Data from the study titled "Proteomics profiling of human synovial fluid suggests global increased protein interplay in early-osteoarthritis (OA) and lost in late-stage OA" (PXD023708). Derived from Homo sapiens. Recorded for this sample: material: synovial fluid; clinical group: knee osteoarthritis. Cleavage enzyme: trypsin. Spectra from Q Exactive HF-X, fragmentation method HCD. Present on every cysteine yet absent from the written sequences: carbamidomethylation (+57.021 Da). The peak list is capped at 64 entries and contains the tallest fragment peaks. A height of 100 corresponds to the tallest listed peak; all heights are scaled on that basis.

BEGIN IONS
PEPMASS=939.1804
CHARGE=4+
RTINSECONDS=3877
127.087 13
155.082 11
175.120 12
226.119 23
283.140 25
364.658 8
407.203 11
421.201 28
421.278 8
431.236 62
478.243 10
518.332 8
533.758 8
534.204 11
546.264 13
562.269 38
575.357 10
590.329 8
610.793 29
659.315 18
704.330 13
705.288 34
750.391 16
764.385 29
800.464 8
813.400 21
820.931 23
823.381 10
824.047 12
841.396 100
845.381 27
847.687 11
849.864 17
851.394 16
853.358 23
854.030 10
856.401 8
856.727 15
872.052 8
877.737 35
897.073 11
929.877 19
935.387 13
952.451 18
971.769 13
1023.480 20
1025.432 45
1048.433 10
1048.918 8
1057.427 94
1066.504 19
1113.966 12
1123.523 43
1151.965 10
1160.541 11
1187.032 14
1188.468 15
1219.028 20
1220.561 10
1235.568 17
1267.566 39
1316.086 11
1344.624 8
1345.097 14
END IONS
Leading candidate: DHSHGPPLPQGPPPLLPM(+15.99)SCSSCQHATFGTN(+0.98)GAQR
Assignment confidence: 0.90
Lower-ranked matches: DHSHGPPLPQGPPPLLP(+15.99)MSCSSCQHATFGTN(+0.98)GAQR, 0.05
The fragments leave the site open.
Modifications: oxidation on M18 and deamidation on N31; Elemental formula: C158H241N49O52S3; Precursor mass error: +1.1 ppm; Explained intensity: 82%; Backbone bonds with an ion: 18 of 34; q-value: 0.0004; Source protein: Histidine-rich glycoprotein (HRG, P04196); Precursor neutral mass: 3752.692 Da; Residues whose order the peaks leave open: D1-G5, P9-Q10, P14-L15, P17-M18, S19-Q24, G29-T30, G32-Q34
Peaks accounted for (best match): 841.40 [b8]; 1057.43 [y19^2]; 431.24 [y4]; 1025.43 [y19-CH4SO^2]; 1123.52 [b11]; 1267.57 [y23^2]; 562.27 [b11^2]; 877.74 [y24^3]; 705.29 [y19^3]; 610.79 [b12^2]; 764.39 [b15^2]; 421.20 [b8^2]; 845.38 [y23^3]; 283.14 [int PQG]; 820.93 [b16^2]; 226.12 [int PQ]; 813.40 [a8]; 1023.48 [y10]; 1219.03 [y22^2]; 1066.50 [b10]; 659.32 [b13^2]; 952.45 [y9]; 1235.57 [y23-CH4SO^2]; 851.39 [y8]; 1187.03 [y22-CH4SO^2]; 546.26 [y5]; 971.77 [y27^3]; 704.33 [y7]; 127.09 [int GP-CO]; 935.39 [y17^2]; 175.12 [y1]; 1113.97 [y20^2]; 1316.09 [y24^2]; 534.20 [b5]; 155.08 [int GP]; 1160.54 [y11]; 823.38 [b8-H2O]; 1220.56 [b12]; 1048.43 [y19-H2O^2]; 533.76 [b10^2]; 518.33 [int PPPLL]; 364.66 [b7^2]; 421.28 [int PPLL]; 590.33 [int PPLPQG]; 1048.92 [y19-NH3^2]